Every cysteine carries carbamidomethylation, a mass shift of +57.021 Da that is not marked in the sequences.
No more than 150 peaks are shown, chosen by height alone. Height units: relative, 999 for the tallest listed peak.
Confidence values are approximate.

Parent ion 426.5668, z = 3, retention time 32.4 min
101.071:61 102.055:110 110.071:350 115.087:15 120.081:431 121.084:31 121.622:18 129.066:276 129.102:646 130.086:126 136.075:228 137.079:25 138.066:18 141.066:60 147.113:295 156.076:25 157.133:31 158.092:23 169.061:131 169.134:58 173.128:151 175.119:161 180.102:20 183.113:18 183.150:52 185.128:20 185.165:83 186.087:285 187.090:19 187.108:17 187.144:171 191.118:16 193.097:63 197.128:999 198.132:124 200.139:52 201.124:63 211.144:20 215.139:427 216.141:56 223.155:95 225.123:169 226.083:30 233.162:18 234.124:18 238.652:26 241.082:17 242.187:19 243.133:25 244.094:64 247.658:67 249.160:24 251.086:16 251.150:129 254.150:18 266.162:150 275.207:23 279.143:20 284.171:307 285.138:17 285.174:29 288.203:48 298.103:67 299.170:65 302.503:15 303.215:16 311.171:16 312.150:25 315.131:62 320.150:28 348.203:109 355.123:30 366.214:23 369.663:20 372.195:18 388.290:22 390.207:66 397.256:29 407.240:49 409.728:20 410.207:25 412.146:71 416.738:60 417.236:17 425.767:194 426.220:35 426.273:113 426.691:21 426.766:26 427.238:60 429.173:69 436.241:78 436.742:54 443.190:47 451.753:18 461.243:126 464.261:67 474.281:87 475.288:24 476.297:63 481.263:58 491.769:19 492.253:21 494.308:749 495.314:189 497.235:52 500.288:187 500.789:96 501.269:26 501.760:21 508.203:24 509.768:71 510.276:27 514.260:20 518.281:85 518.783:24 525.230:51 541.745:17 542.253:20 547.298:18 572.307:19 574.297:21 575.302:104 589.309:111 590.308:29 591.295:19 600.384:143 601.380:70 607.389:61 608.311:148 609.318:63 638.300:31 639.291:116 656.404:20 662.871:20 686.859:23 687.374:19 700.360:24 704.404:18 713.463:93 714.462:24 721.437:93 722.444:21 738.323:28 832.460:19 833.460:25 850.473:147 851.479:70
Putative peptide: EIGQENIPIHK (prob. 0.99)
Mods: none; Molecular formula: C56H92N16O18; Monoisotopic mass: 1276.6776 Da; Precursor error: +0.8 ppm; Intensity explained: 40%; Cleavages seen: 8 of 10; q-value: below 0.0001; Taxon: Nasonia vitripennis; Stretches of unproven order: E1-I2, G3-Q4
What each peak is: 101.071 Imm-Q, 102.055 a1, 110.071 Imm-H, 129.102 y1-18, 130.086 y1-17, 147.113 y1, 215.139 a2, 216.141 a2 isotope, 225.123 b2-18, 243.133 b2, 247.658 y4^2, 266.162 y2-18, 284.171 y2, 285.174 y2 isotope, 299.170 IGQ internal, 315.131 GQE internal, 348.203 PIH internal, 397.256 y3, 410.207 b4-18, 416.738 y7-18^2, 417.236 y7-18^2 isotope, 429.173 GQEN internal, 476.297 y4-18, 481.263 y8-17^2, 494.308 y4, 495.314 y4 isotope, 509.768 y9-17^2, 518.281 y9^2, 518.783 y9^2 isotope, 607.389 y5, 704.404 y6-17, 721.437 y6, 722.444 y6 isotope, 832.460 y7-18, 833.460 y7-17, 850.473 y7, 851.479 y7 isotope

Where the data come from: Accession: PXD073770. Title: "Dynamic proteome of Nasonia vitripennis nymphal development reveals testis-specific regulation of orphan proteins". Sampled organism(s): Nasonia vitripennis. The peptides come from proteins digested with trypsin. Acquisition was done on Q Exactive HF.